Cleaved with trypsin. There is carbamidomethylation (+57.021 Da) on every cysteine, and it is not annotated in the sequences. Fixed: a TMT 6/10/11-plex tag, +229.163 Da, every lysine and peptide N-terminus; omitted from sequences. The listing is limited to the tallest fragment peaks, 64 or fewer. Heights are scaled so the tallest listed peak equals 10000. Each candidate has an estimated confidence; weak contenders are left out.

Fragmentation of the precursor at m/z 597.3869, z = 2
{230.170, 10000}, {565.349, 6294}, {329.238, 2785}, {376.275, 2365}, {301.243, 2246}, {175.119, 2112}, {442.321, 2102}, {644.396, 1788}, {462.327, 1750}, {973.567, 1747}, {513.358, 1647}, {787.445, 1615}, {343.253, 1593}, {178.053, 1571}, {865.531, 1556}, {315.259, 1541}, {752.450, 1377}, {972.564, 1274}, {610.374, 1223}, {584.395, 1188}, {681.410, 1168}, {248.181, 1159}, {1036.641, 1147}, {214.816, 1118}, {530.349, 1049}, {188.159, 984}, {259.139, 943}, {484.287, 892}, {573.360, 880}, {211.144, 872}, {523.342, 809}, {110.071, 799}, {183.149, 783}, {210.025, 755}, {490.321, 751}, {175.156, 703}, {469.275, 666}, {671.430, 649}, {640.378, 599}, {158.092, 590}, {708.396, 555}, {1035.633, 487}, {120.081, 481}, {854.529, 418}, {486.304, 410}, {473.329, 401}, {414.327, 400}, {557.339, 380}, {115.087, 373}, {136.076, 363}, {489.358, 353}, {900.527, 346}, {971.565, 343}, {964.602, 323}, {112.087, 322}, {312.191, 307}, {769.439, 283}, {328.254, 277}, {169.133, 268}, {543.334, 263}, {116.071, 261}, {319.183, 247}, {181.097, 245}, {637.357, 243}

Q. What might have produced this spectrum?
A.
1. VLAASFK 0.99

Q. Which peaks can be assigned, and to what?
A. 376.275 = y1, 523.342 = y2, 610.374 = y3, 681.410 = y4, 752.450 = y5, 865.531 = y6, 329.238 = b1, 442.321 = b2, 513.358 = b3, 584.395 = b4, 671.430 = b5, 301.243 = a1, 414.327 = a2, 120.081 = immonium F, 230.170 = tag ion